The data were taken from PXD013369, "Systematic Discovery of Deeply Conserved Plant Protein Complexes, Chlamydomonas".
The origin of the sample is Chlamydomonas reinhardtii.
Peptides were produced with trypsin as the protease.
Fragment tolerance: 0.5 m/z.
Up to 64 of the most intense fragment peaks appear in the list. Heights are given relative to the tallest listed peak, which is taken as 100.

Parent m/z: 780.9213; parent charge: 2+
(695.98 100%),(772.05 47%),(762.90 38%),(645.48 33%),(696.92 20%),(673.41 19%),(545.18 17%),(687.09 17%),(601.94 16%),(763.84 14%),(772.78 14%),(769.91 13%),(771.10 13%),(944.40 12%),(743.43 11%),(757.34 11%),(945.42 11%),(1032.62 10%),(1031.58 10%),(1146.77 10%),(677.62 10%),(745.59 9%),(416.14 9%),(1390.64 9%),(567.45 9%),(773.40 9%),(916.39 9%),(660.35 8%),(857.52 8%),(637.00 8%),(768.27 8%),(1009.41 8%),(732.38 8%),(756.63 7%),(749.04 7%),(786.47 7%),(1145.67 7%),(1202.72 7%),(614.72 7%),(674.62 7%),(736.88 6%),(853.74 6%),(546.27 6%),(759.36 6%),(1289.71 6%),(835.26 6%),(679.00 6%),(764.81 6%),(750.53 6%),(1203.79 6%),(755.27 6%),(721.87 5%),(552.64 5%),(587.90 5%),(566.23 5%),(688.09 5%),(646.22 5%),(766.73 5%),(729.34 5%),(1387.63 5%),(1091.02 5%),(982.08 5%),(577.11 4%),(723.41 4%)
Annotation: 695.98 -> y13++, 772.05 -> parent-H2O++, 645.48 -> y12++, 673.41 -> y5+, 545.18 -> y4+, 601.94 -> y11++, 772.78 -> parent-NH3++, 944.40 -> y8+, 757.34 -> b9-H2O+, 1031.58 -> y9+, 745.59 -> y14++, 416.14 -> b5+ or y3+, 1390.64 -> y13+, 857.52 -> y7+, 786.47 -> y6+, 546.27 -> y4+ isotope, 1289.71 -> y12+
Leading candidate: AVTSGNSSALKEQLR (99%)
Elemental formula: C64H113N21O24
Calculated monoisotopic mass: 1559.8267 Da
Precursor error: +0.8 ppm
Explained intensity: 46%
Bonds covered: 10 of 14
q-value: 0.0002
Protein: Uncharacterized protein (CHLRE_06g278255v5, A0A2K3DPC8)
Location: 124-138